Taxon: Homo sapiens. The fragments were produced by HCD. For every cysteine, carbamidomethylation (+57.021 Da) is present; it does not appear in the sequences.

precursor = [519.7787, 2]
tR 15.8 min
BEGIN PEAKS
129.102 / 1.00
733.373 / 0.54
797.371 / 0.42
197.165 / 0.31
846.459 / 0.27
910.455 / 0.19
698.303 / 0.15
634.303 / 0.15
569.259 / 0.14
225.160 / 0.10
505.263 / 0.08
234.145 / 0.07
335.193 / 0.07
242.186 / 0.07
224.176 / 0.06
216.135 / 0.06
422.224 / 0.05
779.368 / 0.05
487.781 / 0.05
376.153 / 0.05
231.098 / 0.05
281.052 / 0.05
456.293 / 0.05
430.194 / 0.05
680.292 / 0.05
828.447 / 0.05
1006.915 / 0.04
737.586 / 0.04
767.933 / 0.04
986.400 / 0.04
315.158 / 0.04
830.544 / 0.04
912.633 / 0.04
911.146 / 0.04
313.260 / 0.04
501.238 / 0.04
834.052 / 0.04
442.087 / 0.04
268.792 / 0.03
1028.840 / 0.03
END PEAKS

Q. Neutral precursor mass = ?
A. Result 1037.543 Da; calc: (m/z − 1.00728) × 2.

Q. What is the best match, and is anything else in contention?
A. KIVEM[+15.9949]STSK, confident

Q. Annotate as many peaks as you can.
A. y1-H2O 129.102, y7-CH4SO 733.373, y7 797.371, y8-CH4SO 846.459, y8 910.455, y6 698.303, y6-CH4SO 634.303, y5 569.259, b2-NH3 225.160, y5-CH4SO 505.263, y2 234.145, y3 335.193, b2 242.186, b2-H2O 224.176, y2-H2O 216.135, y4 422.224, y7-H2O 779.368, prec-CH4SO++ 487.781, int. VEM[+15.9949] 376.153, y6-H2O 680.292, b8-CH4SO 828.447, a3 313.260

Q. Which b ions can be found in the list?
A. b2.

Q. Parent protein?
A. Eukaryotic translation initiation factor 5A-1 (EIF5A, P63241), residues 39 to 47 (shared; other genes: 1).

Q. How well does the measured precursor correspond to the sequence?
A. We calculate m/z 519.7786, so the error is +0.1 ppm.

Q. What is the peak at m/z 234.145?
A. The peak at m/z 234.145 belongs to y2, i.e. the last 2 residues (SK), charge 1+.